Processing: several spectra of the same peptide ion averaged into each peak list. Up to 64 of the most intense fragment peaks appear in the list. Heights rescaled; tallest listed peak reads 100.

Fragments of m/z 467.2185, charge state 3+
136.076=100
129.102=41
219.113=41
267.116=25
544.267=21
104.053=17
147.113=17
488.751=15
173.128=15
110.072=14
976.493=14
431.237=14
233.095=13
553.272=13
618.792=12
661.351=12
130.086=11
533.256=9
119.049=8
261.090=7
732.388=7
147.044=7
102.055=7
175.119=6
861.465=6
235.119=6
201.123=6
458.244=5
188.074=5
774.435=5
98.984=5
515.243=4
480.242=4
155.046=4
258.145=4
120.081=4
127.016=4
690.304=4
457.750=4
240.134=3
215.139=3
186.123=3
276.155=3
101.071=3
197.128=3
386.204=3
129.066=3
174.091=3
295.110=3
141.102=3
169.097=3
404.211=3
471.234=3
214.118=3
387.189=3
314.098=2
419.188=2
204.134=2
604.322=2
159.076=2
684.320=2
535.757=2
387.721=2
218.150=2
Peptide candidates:
1. YMEN[+0.9840]SLKEQEK (high)
Elemental formula: C59H94N14O23S; Theoretical neutral mass: 1398.6337 Da; Matched intensity: 71%; Bonds covered: 10 of 10; Protein: FKBP-type peptidyl-prolyl cis-trans isomerase FkpA (fkpA, P45523); Residues: 59-69; Protein's organism: Escherichia coli; Order not shown by the fragments: none
Marked peaks: 101.07 = immonium Q, 102.06 = immonium E, 104.05 = immonium M, 129.10 = y1-H2O+, 130.09 = y1-NH3+, 136.08 = immonium Y, 147.11 = y1+, 173.13 = int(SL-CO), 201.12 = int(SL), 233.10 = int(ME-CO), 258.15 = y2-H2O+, 261.09 = int(ME), 267.12 = a2+, 276.16 = y2+, 295.11 = b2+, 386.20 = y3-H2O+, 387.19 = y3-NH3+, 387.72 = y6++, 404.21 = y3+, 431.24 = y7++, 480.24 = y8-NH3++, 488.75 = y8++, 515.24 = y4-H2O+, 533.26 = y4+, 544.27 = y9-H2O++, 553.27 = y9++, 618.79 = y10++, 661.35 = y5+, 774.44 = y6+, 861.47 = y7+, 976.49 = y8+

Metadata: Source species: Escherichia coli. Spectra were acquired by HCD fragmentation.